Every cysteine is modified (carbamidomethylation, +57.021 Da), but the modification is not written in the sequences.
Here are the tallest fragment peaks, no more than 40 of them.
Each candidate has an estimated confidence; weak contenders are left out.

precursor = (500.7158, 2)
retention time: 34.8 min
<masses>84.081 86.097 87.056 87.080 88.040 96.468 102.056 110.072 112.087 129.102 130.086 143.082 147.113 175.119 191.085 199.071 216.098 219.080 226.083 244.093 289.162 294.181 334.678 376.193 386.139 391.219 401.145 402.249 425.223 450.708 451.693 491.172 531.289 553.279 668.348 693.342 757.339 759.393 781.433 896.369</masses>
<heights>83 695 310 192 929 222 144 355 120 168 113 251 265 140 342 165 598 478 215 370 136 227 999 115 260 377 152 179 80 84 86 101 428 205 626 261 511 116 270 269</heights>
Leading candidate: NEGM[Oxidation]GAMFK
Est. probability: 0.99
Mods: oxidation on M4; Mass error: +1.7 ppm; Share of listed intensity explained: 31%; Backbone bonds with an ion: 5 of 8; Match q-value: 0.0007; Protein's organism: Pristionchus pacificus; Precursor neutral mass: 999.417 Da
Identified fragments: 147.113 y1, 294.181 y2, 425.223 y3, 553.279 y5, 757.339 y7, 244.093 b2, 129.102 y1-H2O, 130.086 y1-NH3, 693.342 y7-CH4SO, 226.083 b2-H2O, 87.056 a1, 216.098 a2, 84.081 imm. K-NH3, 102.056 imm. E

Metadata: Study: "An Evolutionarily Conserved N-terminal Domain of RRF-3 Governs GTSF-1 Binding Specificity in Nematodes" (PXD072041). Species listed for the study: Caenorhabditis briggsae and Pristionchus pacificus. The study tests whether the nematode GTSF-1 binds the RNA-dependent RNA polymerase RRF-3, rather than PIWI, across nematode species, and maps the binding domain. Immunoprecipitation with mass spectrometry of GTSF-1 from gravid adult lysates of C. briggsae and P. pacificus was compared with rabbit IgG control pull-downs or gtsf-1 deletion animals, with 4 biological replicates. Recorded for this sample: material: whole animals (gravid adults); genotype: wild type; treatment: IgG control (rabbit IgG); time: adult; extract: immunoprecipitation. Digest: trypsin. Instrument: Q Exactive Plus (fragmentation by HCD).